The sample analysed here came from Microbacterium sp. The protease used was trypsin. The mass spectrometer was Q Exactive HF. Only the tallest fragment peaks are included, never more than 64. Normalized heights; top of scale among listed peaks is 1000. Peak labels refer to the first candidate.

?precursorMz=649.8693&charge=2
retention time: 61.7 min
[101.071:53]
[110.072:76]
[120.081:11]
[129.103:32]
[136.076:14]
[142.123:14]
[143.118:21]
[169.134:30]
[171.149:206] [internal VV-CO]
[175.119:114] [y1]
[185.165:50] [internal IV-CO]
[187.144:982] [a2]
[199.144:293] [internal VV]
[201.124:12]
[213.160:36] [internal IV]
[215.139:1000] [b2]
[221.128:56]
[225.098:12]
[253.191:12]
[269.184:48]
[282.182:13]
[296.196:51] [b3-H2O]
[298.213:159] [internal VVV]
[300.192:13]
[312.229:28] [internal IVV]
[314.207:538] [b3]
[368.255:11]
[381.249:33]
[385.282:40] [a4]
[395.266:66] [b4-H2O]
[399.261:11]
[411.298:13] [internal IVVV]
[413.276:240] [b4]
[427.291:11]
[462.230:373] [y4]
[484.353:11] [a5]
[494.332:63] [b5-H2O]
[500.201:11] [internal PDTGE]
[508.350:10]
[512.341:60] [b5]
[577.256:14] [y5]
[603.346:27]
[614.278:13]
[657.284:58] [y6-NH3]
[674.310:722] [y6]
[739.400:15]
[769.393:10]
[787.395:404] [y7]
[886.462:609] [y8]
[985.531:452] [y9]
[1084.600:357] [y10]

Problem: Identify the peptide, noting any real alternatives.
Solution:
1. TIVVVIPDTGER, probability 99%

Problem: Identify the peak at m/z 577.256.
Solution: The peak at m/z 577.256 belongs to y5, i.e. the last 5 residues (DTGER), charge 1+.